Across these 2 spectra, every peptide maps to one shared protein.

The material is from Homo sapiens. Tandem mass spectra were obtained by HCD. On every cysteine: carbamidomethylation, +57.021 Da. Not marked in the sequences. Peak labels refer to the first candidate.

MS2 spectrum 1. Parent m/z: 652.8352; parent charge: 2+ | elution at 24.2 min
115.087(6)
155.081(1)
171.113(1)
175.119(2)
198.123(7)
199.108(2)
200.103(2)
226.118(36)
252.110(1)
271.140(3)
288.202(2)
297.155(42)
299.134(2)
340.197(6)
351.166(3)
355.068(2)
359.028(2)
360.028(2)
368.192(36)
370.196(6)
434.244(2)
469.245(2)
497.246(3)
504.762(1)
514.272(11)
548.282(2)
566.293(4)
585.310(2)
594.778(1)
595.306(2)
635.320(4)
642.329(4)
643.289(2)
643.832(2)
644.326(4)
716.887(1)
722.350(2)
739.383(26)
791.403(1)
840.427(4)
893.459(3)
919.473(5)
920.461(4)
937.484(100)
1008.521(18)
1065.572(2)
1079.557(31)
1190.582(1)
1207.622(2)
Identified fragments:
- y1 +R, 175.12
- y4 +PQN, 514.27
- y5 +A, 585.31
- y6 +G, 642.33
- y7 +P, 739.38
- y7++, 370.20
- y8 +T, 840.43
- y9 +P, 937.48
- y9++, 469.25
- y10 +A, 1008.52
- y10++, 504.76
- y11 +A, 1079.56
- y12 +Q, 1207.62
- b2 +PQ, 226.12
- b3 +A, 297.16
- b4 +A, 368.19
- b6 +PT, 566.29
- b9 +PGA, 791.40
- y4-NH3, 497.25
- y7-NH3, 722.35
- y9-H2O, 919.47
- y9-NH3, 920.46
- y12-NH3, 1190.58
- y12-H2O++, 595.31
- b4-NH3, 351.17
- b6-H2O, 548.28
- a2, 198.12
- a4, 340.20
- prec-H2O++, 643.83
- prec-NH3++, 644.33
- internal PG, 155.08
- internal PT-CO, 171.11
- internal PT, 199.11
- internal QA, 200.10
- internal QAA, 271.14
Peptide candidates:
* PQAAPTPGAPQNR 0.99

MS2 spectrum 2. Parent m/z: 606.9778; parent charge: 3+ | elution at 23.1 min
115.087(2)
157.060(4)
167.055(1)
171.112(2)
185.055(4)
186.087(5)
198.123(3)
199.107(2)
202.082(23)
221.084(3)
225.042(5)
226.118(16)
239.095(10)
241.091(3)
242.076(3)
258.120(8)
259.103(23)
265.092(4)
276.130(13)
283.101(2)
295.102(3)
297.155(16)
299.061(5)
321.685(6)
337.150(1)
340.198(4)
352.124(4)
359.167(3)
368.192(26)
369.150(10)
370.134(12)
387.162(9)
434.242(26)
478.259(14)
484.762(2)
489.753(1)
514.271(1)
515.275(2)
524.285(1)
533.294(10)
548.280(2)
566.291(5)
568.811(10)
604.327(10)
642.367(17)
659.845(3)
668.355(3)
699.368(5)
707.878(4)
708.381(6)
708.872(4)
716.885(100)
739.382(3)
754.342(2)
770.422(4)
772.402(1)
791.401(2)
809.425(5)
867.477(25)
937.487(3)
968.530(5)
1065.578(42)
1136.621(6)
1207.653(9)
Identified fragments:
- y5, 642.37
- y5++, 321.69
- y7 +GA, 770.42
- y8 +P, 867.48
- y8++, 434.24
- y9 +T, 968.53
- y9++, 484.76
- y10 +P, 1065.58
- y10++, 533.29
- y11 +A, 1136.62
- y11++, 568.81
- y12 +A, 1207.65
- y12++, 604.33
- y13++ +Q, 668.36
- y14++ +P, 716.89
- y16++ +GQ, 809.43
- b2 +SN, 202.08
- b3 +G, 259.10
- b4 +Q, 387.16
- b8, 754.34
- y10-H2O++, 524.29
- y13-NH3++, 659.85
- y14-H2O++, 707.88
- y15-NH3++, 772.40
- b2-NH3, 185.06
- b3-H2O, 241.09
- b3-NH3, 242.08
- b4-H2O, 369.15
- b4-NH3, 370.13
- a4, 359.17
- internal PT-CO, 171.11
- internal GQ, 186.09
- internal QP-CO, 198.12
- internal PT, 199.11
- internal QP, 226.12
- internal PQA, 297.16
- internal PQAA, 368.19
- internal PQAAPT, 566.29
- y14-H2O++ iso1, 708.38
Peptide candidates:
* SNGQPQAAPTPGAPQNRK 0.99

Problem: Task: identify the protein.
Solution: Splicing factor YJU2 (YJU2, Q9BW85).

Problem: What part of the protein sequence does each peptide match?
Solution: SNGQPQAAPTPGAPQNRK (276-293), PQAAPTPGAPQNR (280-292).

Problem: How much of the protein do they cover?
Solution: Together they cover 18 out of 323 residues (6%).